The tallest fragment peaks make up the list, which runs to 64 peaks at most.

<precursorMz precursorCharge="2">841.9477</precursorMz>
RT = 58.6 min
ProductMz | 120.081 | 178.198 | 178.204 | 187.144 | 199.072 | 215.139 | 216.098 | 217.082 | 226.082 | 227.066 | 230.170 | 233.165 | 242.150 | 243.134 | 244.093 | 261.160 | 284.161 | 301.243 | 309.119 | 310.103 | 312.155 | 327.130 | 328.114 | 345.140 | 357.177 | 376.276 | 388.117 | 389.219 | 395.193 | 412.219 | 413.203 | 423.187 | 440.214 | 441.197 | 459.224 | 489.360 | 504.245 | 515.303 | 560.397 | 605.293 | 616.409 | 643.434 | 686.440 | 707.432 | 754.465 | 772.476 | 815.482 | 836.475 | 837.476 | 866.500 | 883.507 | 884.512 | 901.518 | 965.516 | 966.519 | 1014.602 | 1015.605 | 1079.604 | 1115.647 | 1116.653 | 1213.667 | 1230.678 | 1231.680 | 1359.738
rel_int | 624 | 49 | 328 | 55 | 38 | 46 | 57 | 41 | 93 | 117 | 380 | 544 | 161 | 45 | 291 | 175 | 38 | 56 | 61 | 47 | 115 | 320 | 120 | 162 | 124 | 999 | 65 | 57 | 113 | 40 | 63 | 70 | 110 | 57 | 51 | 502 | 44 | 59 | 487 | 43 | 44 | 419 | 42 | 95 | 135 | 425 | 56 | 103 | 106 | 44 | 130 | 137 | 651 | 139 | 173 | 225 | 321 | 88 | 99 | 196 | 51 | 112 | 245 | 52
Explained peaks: 376.28 y1+ +K[+229.1629] | 489.36 y2+ +L | 560.40 y3+ +A | 707.43 y4+ +M[+15.9949] | 836.48 y5+ +E | 965.52 y6+ +E | 261.16 b2+ +FL | 389.22 b3+ +Q | 504.25 b4+ +D | 605.29 b5+ +T | 643.43 y4-CH4SO+ | 772.48 y5-CH4SO+ | 901.52 y6-CH4SO+ | 1014.60 y7-CH4SO+ | 1115.65 y8-CH4SO+ | 1230.68 y9-CH4SO+ | 233.17 a2+ | 327.13 QDT-H2O internal | 345.14 QDT internal | 357.18 LQD internal | 120.08 imm(F) | 230.17 intact tag | 837.48 y5+ isotope
Peptide: FLQDTIEEM[+15.9949]ALK[+229.1629] 99%
PTMs: oxidation on M9 and a TMT 6/10/11-plex tag on K12; Formula: C72[13C]4H124N15[15N]O24S; Precursor mass error: +0.5 ppm; Intensity explained: 62%; Protein match: Mitochondrial proton/calcium exchanger protein (Letm1, Q9Z2I0); Protein positions: 262-273; Precursor neutral mass: 1681.881 Da; Order not shown by the fragments: F1-L2

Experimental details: organism=Mus musculus. Study of how liver-specific loss of the biotin ligase Hlcs, which removes all biotin-dependent carboxylation, changes the liver proteome. Livers of 24 h fasted Hlcs floxed mice injected with eGFP (control) or iCre virus were pooled in one TMT 10-plex set and fractionated into 24 fractions. Sample details: run type: fraction series; material: liver; genotype: Hlcs floxed; time: 24 h fasted; tmt mix: eGFP-injected control and iCre-injected Hlcs liver knockout; fraction: 17. Digestion protease: trypsin. Recorded with HCD fragmentation (instrument: Orbitrap Fusion Lumos).